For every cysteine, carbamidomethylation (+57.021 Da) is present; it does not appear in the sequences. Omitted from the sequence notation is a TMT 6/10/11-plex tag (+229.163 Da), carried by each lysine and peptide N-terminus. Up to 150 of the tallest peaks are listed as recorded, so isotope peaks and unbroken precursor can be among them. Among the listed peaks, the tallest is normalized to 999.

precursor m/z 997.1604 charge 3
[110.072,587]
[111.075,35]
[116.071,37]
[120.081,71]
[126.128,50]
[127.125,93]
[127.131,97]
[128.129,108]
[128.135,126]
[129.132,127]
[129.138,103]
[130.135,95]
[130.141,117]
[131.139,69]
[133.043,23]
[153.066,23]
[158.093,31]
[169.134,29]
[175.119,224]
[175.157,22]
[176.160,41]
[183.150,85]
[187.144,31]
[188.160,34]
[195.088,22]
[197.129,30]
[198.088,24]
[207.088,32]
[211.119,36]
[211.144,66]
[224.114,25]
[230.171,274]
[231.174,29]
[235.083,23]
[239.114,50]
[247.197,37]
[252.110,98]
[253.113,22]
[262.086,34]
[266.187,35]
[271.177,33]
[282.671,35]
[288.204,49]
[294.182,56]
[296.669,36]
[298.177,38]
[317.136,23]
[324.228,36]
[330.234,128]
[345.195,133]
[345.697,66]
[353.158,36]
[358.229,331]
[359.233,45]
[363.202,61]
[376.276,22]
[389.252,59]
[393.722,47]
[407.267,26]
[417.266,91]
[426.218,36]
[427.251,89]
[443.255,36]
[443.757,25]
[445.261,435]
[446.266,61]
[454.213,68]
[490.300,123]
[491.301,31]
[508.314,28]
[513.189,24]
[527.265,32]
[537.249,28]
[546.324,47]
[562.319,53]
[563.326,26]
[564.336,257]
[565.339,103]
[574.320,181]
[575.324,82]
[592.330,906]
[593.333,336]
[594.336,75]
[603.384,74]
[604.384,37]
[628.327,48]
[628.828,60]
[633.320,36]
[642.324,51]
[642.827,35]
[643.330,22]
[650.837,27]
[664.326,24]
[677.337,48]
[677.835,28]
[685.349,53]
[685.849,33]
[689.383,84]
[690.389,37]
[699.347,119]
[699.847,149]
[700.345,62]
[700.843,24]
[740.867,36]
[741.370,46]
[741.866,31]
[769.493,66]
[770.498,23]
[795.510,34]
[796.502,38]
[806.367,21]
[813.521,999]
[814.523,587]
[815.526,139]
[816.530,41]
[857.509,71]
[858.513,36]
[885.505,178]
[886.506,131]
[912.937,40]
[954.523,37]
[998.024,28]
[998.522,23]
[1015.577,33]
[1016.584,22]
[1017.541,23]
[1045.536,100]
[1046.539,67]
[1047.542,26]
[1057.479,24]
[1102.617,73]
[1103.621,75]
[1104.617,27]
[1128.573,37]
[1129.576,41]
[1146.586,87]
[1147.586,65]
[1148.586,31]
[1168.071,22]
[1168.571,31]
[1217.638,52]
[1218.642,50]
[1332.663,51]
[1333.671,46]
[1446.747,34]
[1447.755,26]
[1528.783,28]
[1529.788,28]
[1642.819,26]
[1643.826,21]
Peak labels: y1 +R (175.119); y2 +I (288.204); y3 +T (389.252); y4 +T (490.300); y5 +L (603.384); y7 +PI (813.521); y7++ (407.267); y9 +SD (1015.577); y10 +S (1102.617); y11 +D (1217.638); y12 +D (1332.663); b1 +Q (358.229); b2 +S (445.261); b3 +F (592.330); b4 +P (689.383); b6 +PV (885.505); b7 +C (1045.536); b8 +T (1146.586); b9++ +H (642.324); b10++ +N (699.347); y1-NH3 (158.093); y2-NH3 (271.177); y7-H2O (795.510); y14-CH4SO (1528.783); b2-H2O (427.251); b3-H2O (574.320); b8-H2O (1128.573); b9-H2O++ (633.320); a1 (330.234); a2 (417.266); a3 (564.336); a6 (857.509); a7 (1017.541); int. PV-CO (169.134); int. PI-CO (183.150); int. PV (197.129); int. TH-CO (211.119); int. PI (211.144); int. HN-CO (224.114); int. TH (239.114); int. HN (252.110); int. CT (262.086); int. PPV (294.182); int. PIL (324.228); int. THN (353.158); int. PPVC (454.213); int. CTHN (513.189); immonium H (110.072); immonium F (120.081); immonium C(cam) (133.043); intact tag (230.171); reporter ion (126.128); reporter ion (127.125); reporter ion (127.131); reporter ion (128.129); reporter ion (128.135); reporter ion (129.132); reporter ion (129.138); reporter ion (130.135); reporter ion (130.141); reporter ion (131.139); immonium H iso1 (111.075); intact tag iso1 (231.174); int. HN iso1 (253.113); b1 iso1 (359.233); b2 iso1 (446.266); y4 iso1 (491.301); a3 iso1 (565.339); b3-H2O iso1 (575.324); b3 iso1 (593.333); b3 iso2 (594.336); y5 iso1 (604.384); b9++ iso1 (642.827); b9++ iso2 (643.330); b4 iso1 (690.389); b10++ iso1 (699.847); b10++ iso2 (700.345); b10++ iso3 (700.843); y7 iso1 (814.523); y7 iso2 (815.526); y7 iso3 (816.530); a6 iso1 (858.513); b6 iso1 (886.506); y9 iso1 (1016.584); b7 iso1 (1046.539); b7 iso2 (1047.542); y10 iso1 (1103.621); y10 iso2 (1104.617); b8-H2O iso1 (1129.576); b8 iso1 (1147.586); b8 iso2 (1148.586); y11 iso1 (1218.642); y12 iso1 (1333.671); y14-CH4SO iso1 (1529.788)
Peptide call: QSFPPVCTHNM(+15.99)LDDSSDPILTTIR
P(correct): 99%
Chemical formula: C125[13C]4H206N33[15N]O43S2
Theoretical neutral mass: 2988.4524 Da
Error: +2.3 ppm
Intensity explained: 84%
Backbone bonds with an ion: 19 of 23
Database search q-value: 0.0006

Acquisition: The specimen is from Mus musculus. The sample: strain: C57BL/6 background; material: tibialis anterior muscle; health: mixed: healthy and Duchenne muscular dystrophy models; time: 16 weeks of age; multiplexed genotypes: wild type, mdx, mdx52 (3 mice each); fraction: IEF fraction 45. Peptides were produced with trypsin as the protease. Setup: Q Exactive, HCD.